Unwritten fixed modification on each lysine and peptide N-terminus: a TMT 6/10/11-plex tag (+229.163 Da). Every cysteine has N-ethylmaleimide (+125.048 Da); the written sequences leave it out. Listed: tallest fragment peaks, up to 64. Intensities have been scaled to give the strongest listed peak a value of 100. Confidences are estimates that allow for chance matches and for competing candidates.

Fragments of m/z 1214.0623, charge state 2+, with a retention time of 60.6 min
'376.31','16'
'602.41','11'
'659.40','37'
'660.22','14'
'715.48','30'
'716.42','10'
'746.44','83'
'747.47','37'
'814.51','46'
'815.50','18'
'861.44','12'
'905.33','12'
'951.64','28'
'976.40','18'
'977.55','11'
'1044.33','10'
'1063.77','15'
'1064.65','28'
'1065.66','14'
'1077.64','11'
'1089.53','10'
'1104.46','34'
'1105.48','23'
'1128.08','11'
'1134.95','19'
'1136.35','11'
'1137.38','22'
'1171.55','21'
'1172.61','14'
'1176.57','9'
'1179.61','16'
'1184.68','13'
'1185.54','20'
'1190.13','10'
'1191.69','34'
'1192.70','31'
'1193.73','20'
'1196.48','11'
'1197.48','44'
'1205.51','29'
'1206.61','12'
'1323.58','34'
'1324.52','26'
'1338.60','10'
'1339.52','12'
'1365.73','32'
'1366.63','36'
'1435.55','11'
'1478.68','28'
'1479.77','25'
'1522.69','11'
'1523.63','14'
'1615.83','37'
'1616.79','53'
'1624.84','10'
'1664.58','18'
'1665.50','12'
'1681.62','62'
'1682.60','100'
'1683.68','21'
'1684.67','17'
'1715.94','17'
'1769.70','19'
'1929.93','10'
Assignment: SMCQTAQSFCDSPGEK
Estimated confidence: 99%
PTMs: only the fixed ones
Formula: C96[13C]8H161N23[15N]2O35S3
Theoretical neutral mass: 2426.0958 Da
Precursor mass error: +5.9 ppm
Matched intensity: 37%
Bonds covered: 9 of 15
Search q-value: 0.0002
From protein: Vacuolar protein sorting-associated protein 51 homolog (Vps51, Q3UVL4)
Protein positions: 500-515
Annotated peaks: 376.31 -> y1, 659.40 -> y4, 660.22 -> y4 iso1, 746.44 -> y5, 747.47 -> y5 iso1, 861.44 -> y6, 905.33 -> b5, 976.40 -> b6, 977.55 -> b6 iso1, 1089.53 -> y7, 1104.46 -> b7, 1105.48 -> b7 iso1, 1191.69 -> b8, 1192.70 -> b8 iso1, 1323.58 -> y9, 1324.52 -> y9 iso1, 1338.60 -> b9, 1522.69 -> y11, 1664.58 -> b11-NH3, 1665.50 -> b11-NH3 iso1, 1681.62 -> b11

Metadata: Sampled organism(s): Mus musculus. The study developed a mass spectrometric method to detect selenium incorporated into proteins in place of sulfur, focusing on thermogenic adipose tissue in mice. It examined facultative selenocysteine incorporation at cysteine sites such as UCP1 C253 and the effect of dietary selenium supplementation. Proteins were proteolysed with trypsin. Instrument: LTQ Orbitrap Velos (fragmentation by CID). MS2 resolution: low (0.5 m/z tolerance).